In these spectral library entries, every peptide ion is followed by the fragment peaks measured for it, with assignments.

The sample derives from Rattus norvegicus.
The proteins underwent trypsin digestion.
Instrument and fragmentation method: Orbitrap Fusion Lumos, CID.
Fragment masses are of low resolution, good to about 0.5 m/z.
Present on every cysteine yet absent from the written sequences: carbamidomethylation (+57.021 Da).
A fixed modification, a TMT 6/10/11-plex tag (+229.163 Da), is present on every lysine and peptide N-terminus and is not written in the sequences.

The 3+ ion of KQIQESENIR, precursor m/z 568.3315
- 175.1,5 [y1]
- 230.2,5
- 280.3,5
- 294.0,4
- 344.4,5
- 358.3,15 [b2++]
- 400.8,17
- 402.2,14 [y3]
- 414.9,17 [b3++]
- 479.0,20 [b4++]
- 515.5,9
- 529.2,4
- 536.6,15
- 543.5,27 [b5++]
- 547.1,5
- 552.4,11
- 556.6,4
- 559.4,13 [a1]
- 562.7,43 [parent-H2O+++]
- 587.2,10 [b6++ or b1]
- 618.3,8 [y5]
- 637.6,5
- 642.5,5 [b7-H2O++]
- 651.6,34 [b7++]
- 694.5,6
- 699.6,4
- 700.7,6
- 708.6,54 [b8++]
- 709.4,7
- 737.7,10
- 747.3,9 [y6]
- 751.2,7
- 764.7,18 [b9++]
- 765.5,16
- 773.2,100
- 774.0,44
- 775.0,9
- 875.3,10 [y7]
- 876.3,4 [y7 isotope]
- 977.5,5
Estimated confidence: very high

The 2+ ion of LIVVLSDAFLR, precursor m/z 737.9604
- 456.2,32 [b2]
- 506.2,78 [y4]
- 654.5,46 [b4]
- 698.9,31
- 700.2,56
- 702.4,58
- 709.9,32
- 714.9,71
- 716.0,47
- 718.2,40
- 719.7,30
- 720.5,44
- 721.8,33
- 722.9,30
- 726.5,56
- 727.4,35
- 728.7,100 [parent-H2O++]
- 729.8,58
- 730.8,36
- 767.1,52
- 788.8,30
- 796.0,34
- 797.8,30
- 804.0,44
- 815.0,40
- 824.5,44
- 833.4,43
- 834.6,44
- 836.0,32
- 843.5,42
- 849.2,47
- 858.2,33
- 861.8,39
- 876.0,33
- 877.2,55
- 919.2,34
- 920.4,51 [y8]
- 969.6,80 [b7]
- 1019.6,48 [y9]
- 1132.6,69 [y10]
Estimated confidence: very high

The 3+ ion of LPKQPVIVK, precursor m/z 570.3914
- 230.2,17
- 315.2,13 [a1]
- 343.2,18 [b1]
- 344.2,5
- 376.3,14 [y1]
- 399.2,5 [b3++]
- 449.4,13
- 463.5,46 [b4++]
- 475.3,13 [y2]
- 476.2,4 [y2 isotope]
- 511.8,4 [b5++]
- 524.1,4
- 535.4,15
- 539.0,7
- 544.1,6
- 547.5,11
- 548.3,4
- 549.4,7
- 553.0,11
- 558.0,5
- 561.5,37 [b6++]
- 562.3,5
- 564.8,14
- 588.4,17 [y3]
- 589.3,8 [y3 isotope]
- 602.5,5
- 618.1,19 [b7++]
- 667.6,11 [b8++]
- 676.1,4
- 684.1,100 [y8++]
- 684.9,22
- 687.4,5 [y4]
- 741.0,8
- 768.2,5
- 776.6,65
- 777.4,15
- 778.2,22
- 779.0,5
- 784.5,20 [y5]
- 785.5,14
Estimated confidence: very high